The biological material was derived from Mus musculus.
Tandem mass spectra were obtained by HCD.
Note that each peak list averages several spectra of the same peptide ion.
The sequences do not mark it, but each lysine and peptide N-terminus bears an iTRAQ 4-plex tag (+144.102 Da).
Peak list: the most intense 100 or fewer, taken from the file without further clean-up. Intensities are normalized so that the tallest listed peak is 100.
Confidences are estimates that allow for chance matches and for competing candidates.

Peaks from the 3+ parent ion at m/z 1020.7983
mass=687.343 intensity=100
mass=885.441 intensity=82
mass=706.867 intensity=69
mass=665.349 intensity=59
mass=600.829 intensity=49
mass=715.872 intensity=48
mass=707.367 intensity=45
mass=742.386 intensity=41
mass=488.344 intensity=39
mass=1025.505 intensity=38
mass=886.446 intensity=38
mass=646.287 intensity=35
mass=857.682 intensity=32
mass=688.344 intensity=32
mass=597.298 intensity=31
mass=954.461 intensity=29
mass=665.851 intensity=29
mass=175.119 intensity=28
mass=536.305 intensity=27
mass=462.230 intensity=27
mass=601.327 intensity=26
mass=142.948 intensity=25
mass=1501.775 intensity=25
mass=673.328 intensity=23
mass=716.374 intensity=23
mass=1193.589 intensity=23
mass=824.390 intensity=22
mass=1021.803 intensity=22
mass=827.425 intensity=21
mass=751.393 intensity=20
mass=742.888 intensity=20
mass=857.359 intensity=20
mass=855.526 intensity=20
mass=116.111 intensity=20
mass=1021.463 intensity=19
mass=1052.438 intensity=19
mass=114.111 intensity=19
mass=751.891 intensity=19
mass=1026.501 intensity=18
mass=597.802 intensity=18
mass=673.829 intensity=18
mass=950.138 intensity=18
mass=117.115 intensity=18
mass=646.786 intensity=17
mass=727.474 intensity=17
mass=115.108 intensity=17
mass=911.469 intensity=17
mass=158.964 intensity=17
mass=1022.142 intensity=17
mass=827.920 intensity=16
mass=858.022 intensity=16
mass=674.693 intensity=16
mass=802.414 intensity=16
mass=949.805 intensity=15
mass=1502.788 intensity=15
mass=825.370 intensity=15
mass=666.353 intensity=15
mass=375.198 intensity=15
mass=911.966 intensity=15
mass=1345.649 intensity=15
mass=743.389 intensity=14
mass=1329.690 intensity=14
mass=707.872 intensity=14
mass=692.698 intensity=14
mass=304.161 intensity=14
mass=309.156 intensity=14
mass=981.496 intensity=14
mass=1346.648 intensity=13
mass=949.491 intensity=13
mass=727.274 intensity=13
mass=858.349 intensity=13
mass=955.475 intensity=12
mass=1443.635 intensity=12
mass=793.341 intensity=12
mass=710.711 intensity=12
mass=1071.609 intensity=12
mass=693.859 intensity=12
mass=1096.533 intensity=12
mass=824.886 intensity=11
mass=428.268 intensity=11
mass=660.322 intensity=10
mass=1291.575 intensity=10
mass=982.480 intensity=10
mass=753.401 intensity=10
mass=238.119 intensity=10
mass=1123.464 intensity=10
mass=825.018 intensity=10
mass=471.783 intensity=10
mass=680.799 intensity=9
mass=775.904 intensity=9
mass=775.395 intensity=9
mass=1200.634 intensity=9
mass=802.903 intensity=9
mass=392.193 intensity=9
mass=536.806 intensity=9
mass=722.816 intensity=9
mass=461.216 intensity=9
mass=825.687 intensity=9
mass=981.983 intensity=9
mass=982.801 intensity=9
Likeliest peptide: AKPAAQSEEETATS(ph)PAAS(ph)PTPQSAER
How sure: strong
Modifications: phosphorylation on S14 and phosphorylation on S18 | Formula: C115[13C]6H200N34[15N]2O52P2 | Share of listed intensity explained: 68% | Bond coverage: 17 of 25
Identified fragments:
ion	m/z
reporter ion	114.111
reporter ion	115.108
reporter ion	116.111
reporter ion	117.115
y1	175.119
y2	304.161
y3	375.198
b6^2	428.268
y4	462.230
b7^2	471.783
b2	488.344
b8^2	536.305
b8^2+i	536.806
y12-98^2	597.298
y12-98^2+i	597.802
b9^2	600.829
b9^2+i	601.327
y12^2	646.287
y12^2+i	646.786
b10^2	665.349
b10^2+i	665.851
b10^2+2i	666.353
y13-98^2	680.799
y6	687.343
y6+i	688.344
b11-18^2	706.867
b11-18^2+i	707.367
b11-18^2+2i	707.872
b11^2	715.872
b11^2+i	716.374
b5	727.474
b12-18^2	742.386
b12-18^2+i	742.888
b12-18^2+2i	743.389
b12^2	751.393
b12^2+i	751.891
b6	855.526
y24^3	858.349
y8	885.441
y8+i	886.446
y9-98	954.461
y9-98+i	955.475
y10-98	1025.505
y10-98+i	1026.501
y9	1052.438
b8	1071.609
y11-98	1096.533
y12-98	1193.589
b9	1200.634
y12	1291.575
b10	1329.690
b25^2	1443.635
b12	1501.775
b12+i	1502.788